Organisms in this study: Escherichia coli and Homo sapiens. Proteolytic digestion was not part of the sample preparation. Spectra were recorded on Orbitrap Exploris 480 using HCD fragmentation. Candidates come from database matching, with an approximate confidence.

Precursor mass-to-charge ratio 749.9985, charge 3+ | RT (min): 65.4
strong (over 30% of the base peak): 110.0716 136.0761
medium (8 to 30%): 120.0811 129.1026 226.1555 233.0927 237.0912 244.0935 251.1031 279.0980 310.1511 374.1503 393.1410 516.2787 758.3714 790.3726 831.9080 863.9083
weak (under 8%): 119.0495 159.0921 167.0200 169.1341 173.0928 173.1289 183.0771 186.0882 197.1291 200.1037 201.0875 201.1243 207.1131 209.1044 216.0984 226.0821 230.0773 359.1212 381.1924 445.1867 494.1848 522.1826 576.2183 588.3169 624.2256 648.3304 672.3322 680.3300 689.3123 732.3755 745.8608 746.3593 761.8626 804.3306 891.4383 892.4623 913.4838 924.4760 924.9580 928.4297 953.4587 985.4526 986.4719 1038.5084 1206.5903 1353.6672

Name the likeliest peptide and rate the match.
YDNEFGYSNRVVDLMAHM(ox)A [firm, 99%]

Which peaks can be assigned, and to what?
237.0912 → y2
374.1503 → y3
445.1867 → y4
689.3123 → y6
680.3300 → y12^2+
761.8626 → y13^2+
790.3726 → y14^2+
863.9083 → y15^2+
928.4297 → y16^2+
985.4526 → y17^2+
279.0980 → b2
393.1410 → b3
522.1826 → b4
173.0928 → y2-CH4SO
310.1511 → y3-CH4SO
648.3304 → y12-CH4SO^2+
758.3714 → y14-CH4SO^2+
831.9080 → y15-CH4SO^2+
251.1031 → a2
209.1044 → int(AH)
216.0984 → int(NE-CO)
226.0821 → int(NE-H2O)
230.0773 → int(DN)
244.0935 → int(NE)
359.1212 → int(DNE)
110.0716 → H immonium
120.0811 → F immonium
136.0761 → Y immonium

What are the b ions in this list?
b2, b3 and b4.

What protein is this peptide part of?
Glyceraldehyde-3-phosphate dehydrogenase (GAPDH, P04406, Homo sapiens), residues 314 to 332.

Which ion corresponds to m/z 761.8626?
Identity of m/z 761.8626: y13^2+ - the last 13 residues (YSNRVVDLMAHMA), charge 2+.